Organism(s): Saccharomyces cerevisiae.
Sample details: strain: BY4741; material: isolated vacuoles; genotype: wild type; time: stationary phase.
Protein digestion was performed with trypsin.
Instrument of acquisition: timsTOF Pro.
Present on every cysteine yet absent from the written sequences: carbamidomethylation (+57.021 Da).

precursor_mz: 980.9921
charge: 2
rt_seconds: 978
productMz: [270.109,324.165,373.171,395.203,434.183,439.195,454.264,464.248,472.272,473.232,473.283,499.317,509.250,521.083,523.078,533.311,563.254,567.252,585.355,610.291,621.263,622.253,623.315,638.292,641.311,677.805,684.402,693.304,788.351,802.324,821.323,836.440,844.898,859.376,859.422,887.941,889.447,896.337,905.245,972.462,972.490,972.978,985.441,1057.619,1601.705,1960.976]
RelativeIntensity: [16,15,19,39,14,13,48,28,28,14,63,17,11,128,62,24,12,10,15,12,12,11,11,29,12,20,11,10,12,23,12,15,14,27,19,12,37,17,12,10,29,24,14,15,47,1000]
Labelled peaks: y4 = 472.272; y5 +L = 585.355; y15 2+ = 887.941; b3 +VSH = 324.165; b4 +A = 395.203; b5 +N = 509.250; b6 +E = 638.292; y4-H2O = 454.264; b6-NH3 = 621.263; a6 = 610.291; prec-NH3 2+ = 972.490; prec = 1960.976
Candidates:
1. VSHANEYGLYQNLPLDK (prob. 90%)
Modifications: none
Calculated monoisotopic mass: 1959.9690 Da
Precursor mass error: +0.3 ppm
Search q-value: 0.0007
Source protein: Glutathione reductase (GLR1, P41921)
Location: 82-98
Organism: Saccharomyces cerevisiae
Precursor neutral mass: 1959.970 Da
Order taken from the database: V1-S2, Y7-N12, P14-K17